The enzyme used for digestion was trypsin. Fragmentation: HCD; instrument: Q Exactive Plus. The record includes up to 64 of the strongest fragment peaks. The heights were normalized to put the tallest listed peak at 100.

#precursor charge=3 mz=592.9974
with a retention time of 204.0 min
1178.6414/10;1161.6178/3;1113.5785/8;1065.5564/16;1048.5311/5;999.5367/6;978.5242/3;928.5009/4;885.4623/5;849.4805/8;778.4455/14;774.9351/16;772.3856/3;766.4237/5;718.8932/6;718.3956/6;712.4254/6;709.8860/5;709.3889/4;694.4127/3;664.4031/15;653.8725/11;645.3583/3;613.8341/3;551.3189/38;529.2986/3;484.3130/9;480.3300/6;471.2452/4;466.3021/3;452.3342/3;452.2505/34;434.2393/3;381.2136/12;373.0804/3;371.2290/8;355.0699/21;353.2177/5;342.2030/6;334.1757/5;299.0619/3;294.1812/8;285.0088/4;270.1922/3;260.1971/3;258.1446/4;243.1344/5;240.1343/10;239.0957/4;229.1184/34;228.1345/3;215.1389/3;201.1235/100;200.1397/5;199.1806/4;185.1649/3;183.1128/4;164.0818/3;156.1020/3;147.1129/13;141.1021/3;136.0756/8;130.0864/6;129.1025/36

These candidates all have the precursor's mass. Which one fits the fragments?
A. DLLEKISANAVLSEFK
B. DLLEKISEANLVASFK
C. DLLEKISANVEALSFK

DLLEKISEANLVASFK, labeled B. Matched b and y ions per candidate: 12 for A, 22 for B and 13 for C.

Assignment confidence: 0.99
Interpreted peaks: a2+ at 201.12 | y5+ at 551.32 | y1-H2O+ at 129.10 | y4+ at 452.25 | b2+ at 229.12 | y10+ at 1065.56 | y14++ at 774.94 | y6+ at 664.40 | y7+ at 778.45 | y1+ at 147.11 | y3+ at 381.21 | y12++ at 653.87 | internal-EK-H2O at 240.13 | y11+ at 1178.64 | internal-LLEK at 484.31 | internal-LEK at 371.23 | b10+ at 1113.58 | y2+ at 294.18 | y8+ at 849.48 | b6+ at 712.43 | y1-NH3+ at 130.09 | b3+ at 342.20 | y13++ M+1 at 718.89 | y13++ at 718.40 | b9+ at 999.54 | y10-NH3+ at 1048.53 | y13-NH3++ at 709.89 | internal-LEK-H2O at 353.22 | y14-NH3++ at 766.42 | internal-LE at 243.13 | internal-NL-CO at 200.14 | internal-EK at 258.14 | b8+ at 928.50 | y13-H2O++ at 709.39 | b4+ at 471.25 | b11++ at 613.83 | y12-NH3++ at 645.36 | y4-H2O+ at 434.24 | internal-LE-CO at 215.14 | y11-NH3+ at 1161.62 | y9+ at 978.52 | b6-H2O+ at 694.41 | internal-NL at 228.13